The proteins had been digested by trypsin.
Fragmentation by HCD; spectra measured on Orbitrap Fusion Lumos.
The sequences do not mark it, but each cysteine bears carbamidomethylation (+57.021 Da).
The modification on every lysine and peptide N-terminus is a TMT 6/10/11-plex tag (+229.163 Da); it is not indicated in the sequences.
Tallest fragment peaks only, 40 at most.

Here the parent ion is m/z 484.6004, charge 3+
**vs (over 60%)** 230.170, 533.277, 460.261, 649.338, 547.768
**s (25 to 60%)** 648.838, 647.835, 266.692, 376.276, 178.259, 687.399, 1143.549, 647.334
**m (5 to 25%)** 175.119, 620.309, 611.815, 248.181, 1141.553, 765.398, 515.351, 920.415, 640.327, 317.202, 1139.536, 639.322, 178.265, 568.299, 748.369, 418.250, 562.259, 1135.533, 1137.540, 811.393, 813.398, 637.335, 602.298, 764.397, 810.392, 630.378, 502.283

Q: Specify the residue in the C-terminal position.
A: K, lysine.

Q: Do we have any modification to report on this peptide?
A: No modification to report.

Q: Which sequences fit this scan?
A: STDSQGDRK
Estimated confidence: 0.99

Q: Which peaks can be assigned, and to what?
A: cleaved tag (230.170) | b3+ (533.277) | y6++ (460.261) | y2++ (266.692) | y1+ (376.276) | y4-NH3+ (687.399) | b4+ (620.309) | y2-NH3+ (515.351) | b7+ (920.415) | b1+ (317.202) | y8++ (568.299) | b5+ (748.369) | b2+ (418.250) | b4-H2O+ (602.298) | y3-NH3+ (630.378)